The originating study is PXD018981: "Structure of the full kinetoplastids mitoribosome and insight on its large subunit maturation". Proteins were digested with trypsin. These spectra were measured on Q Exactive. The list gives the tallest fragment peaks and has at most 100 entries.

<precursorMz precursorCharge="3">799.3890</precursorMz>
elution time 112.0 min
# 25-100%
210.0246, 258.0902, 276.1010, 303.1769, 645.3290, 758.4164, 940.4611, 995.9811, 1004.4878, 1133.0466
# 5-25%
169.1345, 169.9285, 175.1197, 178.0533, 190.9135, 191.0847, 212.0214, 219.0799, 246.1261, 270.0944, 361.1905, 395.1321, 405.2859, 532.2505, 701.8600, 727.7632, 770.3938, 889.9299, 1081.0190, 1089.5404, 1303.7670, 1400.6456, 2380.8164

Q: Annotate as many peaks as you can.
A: y1 175.1197; y2 303.1769; y4 532.2505; y5 645.3290; y6 758.4164; y11^2 701.8600; y14^2 889.9299; y15^2 940.4611; y16^2 1004.4878; y18^2 1089.5404; y19^2 1133.0466; b2 219.0799; b3 276.1010; y16-NH3^2 995.9811; y18-NH3^2 1081.0190; b3-H2O 258.0902; a2 191.0847

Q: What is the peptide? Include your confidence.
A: MSGLQTNFDRNTC(cam)ILLNDQR [near certain]

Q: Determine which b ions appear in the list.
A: b2 and b3.

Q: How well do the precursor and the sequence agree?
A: +3.3 ppm, based on a calculated m/z of 799.3864.